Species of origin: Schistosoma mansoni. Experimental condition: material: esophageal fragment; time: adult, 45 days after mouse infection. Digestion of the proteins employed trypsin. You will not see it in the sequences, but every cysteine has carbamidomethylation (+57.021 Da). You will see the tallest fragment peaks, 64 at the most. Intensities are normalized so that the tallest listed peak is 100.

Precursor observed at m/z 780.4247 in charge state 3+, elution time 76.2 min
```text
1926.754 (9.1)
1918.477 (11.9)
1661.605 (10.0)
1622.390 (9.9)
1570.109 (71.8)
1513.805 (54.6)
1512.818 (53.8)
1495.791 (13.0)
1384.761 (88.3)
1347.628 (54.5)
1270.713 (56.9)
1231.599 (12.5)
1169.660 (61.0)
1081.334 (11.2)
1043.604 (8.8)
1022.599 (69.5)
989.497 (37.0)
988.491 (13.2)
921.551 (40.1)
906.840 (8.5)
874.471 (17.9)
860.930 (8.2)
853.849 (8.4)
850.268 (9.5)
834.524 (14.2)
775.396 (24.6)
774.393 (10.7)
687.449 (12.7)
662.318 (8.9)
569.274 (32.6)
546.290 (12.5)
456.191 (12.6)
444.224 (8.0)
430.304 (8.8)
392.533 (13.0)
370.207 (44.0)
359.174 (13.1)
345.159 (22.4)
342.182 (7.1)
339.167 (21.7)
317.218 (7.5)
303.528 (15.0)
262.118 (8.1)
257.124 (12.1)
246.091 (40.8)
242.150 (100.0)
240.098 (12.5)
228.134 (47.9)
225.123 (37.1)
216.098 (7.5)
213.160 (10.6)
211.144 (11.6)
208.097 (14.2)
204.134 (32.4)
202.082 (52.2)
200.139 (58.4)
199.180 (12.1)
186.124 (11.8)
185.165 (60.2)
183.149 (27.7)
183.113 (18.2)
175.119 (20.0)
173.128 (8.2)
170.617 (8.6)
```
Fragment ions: 186.124 y2-H2O | 204.134 y2 | 225.123 b2-NH3 | 242.150 b2 | 317.218 y3 | 345.159 internal VMN | 359.174 internal QVM | 370.207 b3 | 430.304 y4 | 687.449 y6 | 834.524 y7 | 921.551 y8 | 1022.599 y9 | 1169.660 y10 | 1270.713 y11 | 1384.761 y12 | 1495.791 y13-NH3 | 1512.818 y13
Putative peptide: LQQVMNIQNTFTSFTRLLGK
How sure: confident
Mods: none
Formula: C104H171N29O30S
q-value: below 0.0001
Measured neutral mass: 2338.252 Da
Stretches of unproven order: L1-Q2, V4-I7, T15-R16, G19-K20